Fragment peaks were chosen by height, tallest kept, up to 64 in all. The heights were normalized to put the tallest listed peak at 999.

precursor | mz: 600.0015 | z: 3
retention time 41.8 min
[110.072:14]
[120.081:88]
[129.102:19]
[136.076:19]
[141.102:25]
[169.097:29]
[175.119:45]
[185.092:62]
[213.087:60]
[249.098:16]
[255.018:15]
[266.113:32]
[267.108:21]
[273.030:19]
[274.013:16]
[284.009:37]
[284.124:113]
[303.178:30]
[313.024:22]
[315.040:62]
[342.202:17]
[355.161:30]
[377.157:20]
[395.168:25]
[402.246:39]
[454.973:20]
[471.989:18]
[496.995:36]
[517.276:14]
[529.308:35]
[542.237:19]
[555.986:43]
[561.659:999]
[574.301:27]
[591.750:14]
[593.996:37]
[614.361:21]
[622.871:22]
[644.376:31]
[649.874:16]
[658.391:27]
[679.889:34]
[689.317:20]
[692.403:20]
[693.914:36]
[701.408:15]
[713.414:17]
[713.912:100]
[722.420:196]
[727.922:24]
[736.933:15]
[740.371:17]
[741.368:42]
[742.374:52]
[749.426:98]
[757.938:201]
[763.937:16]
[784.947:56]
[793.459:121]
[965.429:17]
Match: DPAAGAAPFRFVARPVR (confidence 90%)
Formula: C82H128N26O20 | Calculated mass: 1796.9798 Da | Precursor error: +1.6 ppm | Intensity explained: 73% | Protein's organism: Homo sapiens
Peak annotations:
[110.072:14] "?"
[120.081:88] "F immonium"
[129.102:19] "?"
[136.076:19] "?"
[141.102:25] "internal-PA-CO"
[169.097:29] "internal-PA"
[175.119:45] "y1"
[185.092:62] "a2"
[213.087:60] "b2"
[249.098:16] "?"
[255.018:15] "?"
[266.113:32] "b3-H2O"
[267.108:21] "?"
[273.030:19] "?"
[274.013:16] "?"
[284.009:37] "?"
[284.124:113] "b3"
[303.178:30] "?"
[313.024:22] "?"
[315.040:62] "?"
[342.202:17] "?"
[355.161:30] "b4"
[377.157:20] "?"
[395.168:25] "?"
[402.246:39] "?"
[454.973:20] "?"
[471.989:18] "?"
[496.995:36] "?"
[517.276:14] "?"
[529.308:35] "y15+++"
[542.237:19] "?"
[555.986:43] "?"
[561.659:999] "y16+++"
[574.301:27] "?"
[591.750:14] "?"
[593.996:37] "p-H2O+++"
[614.361:21] "y10-NH3++"
[622.871:22] "y10++"
[644.376:31] "?"
[649.874:16] "y11-NH3++"
[658.391:27] "y11++"
[679.889:34] "?"
[689.317:20] "?"
[692.403:20] "?"
[693.914:36] "y12++"
[701.408:15] "?"
[713.414:17] "?"
[713.912:100] "y13-NH3++"
[722.420:196] "y13++"
[727.922:24] "?"
[736.933:15] "?"
[740.371:17] "?"
[741.368:42] "?"
[742.374:52] "?"
[749.426:98] "y14-NH3++"
[757.938:201] "y14++"
[763.937:16] "?"
[784.947:56] "y15-NH3++"
[793.459:121] "y15++"
[965.429:17] "?"

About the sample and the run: Taxon: Homo sapiens. Digestion: trypsin. Fragmentation: HCD.